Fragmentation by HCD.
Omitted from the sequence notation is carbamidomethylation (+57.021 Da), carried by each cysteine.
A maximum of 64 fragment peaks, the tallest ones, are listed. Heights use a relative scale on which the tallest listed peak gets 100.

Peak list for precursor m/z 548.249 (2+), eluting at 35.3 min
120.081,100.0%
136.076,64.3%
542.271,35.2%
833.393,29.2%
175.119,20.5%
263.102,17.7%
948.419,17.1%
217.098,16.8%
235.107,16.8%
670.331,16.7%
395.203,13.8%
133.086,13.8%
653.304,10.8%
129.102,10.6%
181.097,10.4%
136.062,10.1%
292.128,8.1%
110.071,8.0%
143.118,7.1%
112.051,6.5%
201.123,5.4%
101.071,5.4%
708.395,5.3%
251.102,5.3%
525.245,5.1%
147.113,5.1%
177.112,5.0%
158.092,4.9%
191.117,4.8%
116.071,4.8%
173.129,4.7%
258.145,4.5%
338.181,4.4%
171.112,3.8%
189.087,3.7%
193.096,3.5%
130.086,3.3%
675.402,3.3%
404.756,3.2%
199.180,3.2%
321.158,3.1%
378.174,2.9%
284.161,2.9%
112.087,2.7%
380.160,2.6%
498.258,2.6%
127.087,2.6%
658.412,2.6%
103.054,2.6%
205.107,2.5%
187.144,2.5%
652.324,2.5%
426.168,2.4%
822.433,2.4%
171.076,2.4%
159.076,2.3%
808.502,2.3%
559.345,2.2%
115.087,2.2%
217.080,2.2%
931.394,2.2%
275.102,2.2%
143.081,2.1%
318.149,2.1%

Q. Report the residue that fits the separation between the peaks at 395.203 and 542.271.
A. Observed 147.068, residue mass 147.068, matched to phenylalanine (F).

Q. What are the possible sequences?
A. FDYQFGYR, 99%

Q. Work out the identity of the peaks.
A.
m/z 120.08: immonium F
m/z 136.08: immonium Y
m/z 542.27: y(4)
m/z 833.39: y(6)
m/z 175.12: y(1)
m/z 263.10: b(2)
m/z 948.42: y(7)
m/z 235.11: a(2)
m/z 670.33: y(5)
m/z 395.20: y(3)
m/z 653.30: y(5)-17
m/z 292.13: internal YQ
m/z 101.07: immonium Q
m/z 525.25: y(4)-17
m/z 158.09: y(1)-17
m/z 338.18: y(2)
m/z 321.16: y(2)-17
m/z 378.17: y(3)-17
m/z 112.09: immonium R-17
m/z 426.17: b(3)
m/z 931.39: y(7)-17

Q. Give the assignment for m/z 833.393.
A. m/z 833.393 is assigned as y(6), that is, the last 6 residues (YQFGYR), charge 1+.